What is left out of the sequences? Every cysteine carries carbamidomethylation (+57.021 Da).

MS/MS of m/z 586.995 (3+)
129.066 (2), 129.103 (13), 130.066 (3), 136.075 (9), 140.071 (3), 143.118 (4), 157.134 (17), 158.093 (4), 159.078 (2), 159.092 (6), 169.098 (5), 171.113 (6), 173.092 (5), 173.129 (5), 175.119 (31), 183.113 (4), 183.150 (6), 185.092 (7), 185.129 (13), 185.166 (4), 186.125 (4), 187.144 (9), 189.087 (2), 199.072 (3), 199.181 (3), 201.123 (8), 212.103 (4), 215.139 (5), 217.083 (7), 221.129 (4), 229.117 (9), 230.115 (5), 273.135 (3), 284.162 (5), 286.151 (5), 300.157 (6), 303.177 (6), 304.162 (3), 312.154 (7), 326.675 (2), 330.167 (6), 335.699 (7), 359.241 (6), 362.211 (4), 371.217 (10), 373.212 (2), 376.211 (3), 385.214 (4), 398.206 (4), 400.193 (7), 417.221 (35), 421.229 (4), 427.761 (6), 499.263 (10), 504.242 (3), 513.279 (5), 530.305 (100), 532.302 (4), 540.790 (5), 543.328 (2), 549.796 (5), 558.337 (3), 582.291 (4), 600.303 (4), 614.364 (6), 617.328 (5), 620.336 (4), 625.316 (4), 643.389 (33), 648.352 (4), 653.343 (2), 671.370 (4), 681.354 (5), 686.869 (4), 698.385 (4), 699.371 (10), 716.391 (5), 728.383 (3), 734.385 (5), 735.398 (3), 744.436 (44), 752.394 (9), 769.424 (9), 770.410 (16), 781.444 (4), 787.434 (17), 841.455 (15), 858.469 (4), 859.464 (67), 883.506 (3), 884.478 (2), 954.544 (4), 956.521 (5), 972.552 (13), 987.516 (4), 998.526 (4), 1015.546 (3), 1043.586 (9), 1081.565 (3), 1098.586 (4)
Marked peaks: y1 at 175.119 | y2 at 303.177 | y3 at 417.221 | y4 at 530.305 | y5 at 643.389 | y6 at 744.436 | y7 at 859.464 | y8 at 972.552 | y9 at 1043.586 | b2 at 230.115 | b6 at 617.328 | b7 at 716.391 | b8 at 787.434 | b10 at 1015.546 | y1-NH3 at 158.093 | y2-NH3 at 286.151 | y3-NH3 at 400.193 | y4-NH3 at 513.279 | y7-H2O at 841.455 | y7-H2O++ at 421.229 | y8-H2O at 954.544 | b2-H2O at 212.103 | b4-NH3 at 398.206 | b6-NH3 at 600.303 | b7-H2O at 698.385 | b7-NH3 at 699.371 | b8-H2O at 769.424 | b8-NH3 at 770.410 | b8-H2O++ at 385.214 | b10-NH3 at 998.526 | b11-H2O at 1098.586 | b11-H2O++ at 549.796 | VA-CO internal at 143.118 | AI-CO internal at 157.134 | TG internal at 159.078 | VA internal at 171.113 | TV-CO internal at 173.129 | TV-H2O internal at 183.113 | AI internal at 185.129 | GK internal at 186.125 | TI-CO internal at 187.144 | DT-CO internal at 189.087 | DT-H2O internal at 199.072 | TV internal at 201.123 | TI internal at 215.139 | DT internal at 217.083 | ID internal at 229.117 | AID internal at 300.157 | IDT-H2O internal at 312.154 | IDT internal at 330.167
Interpretation: QTGKTTVAIDTIINQR, firm, 99%
Modifications: none
Backbone bonds with an ion: 11 of 15
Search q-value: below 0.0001
Protein match: ATP synthase subunit alpha (atpA, Q0RDB2)
Protein positions: 176-191
Species: Frankia alni
Neutral mass: 1757.963 Da
Order not shown by the fragments: Q1-T2, G3-T6

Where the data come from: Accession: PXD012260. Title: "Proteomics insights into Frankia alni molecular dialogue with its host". Material from Frankia alni ACN14a was analysed. Experimental condition: strain: ACN14a. Digest: trypsin. The instrument in this experiment was Q Exactive.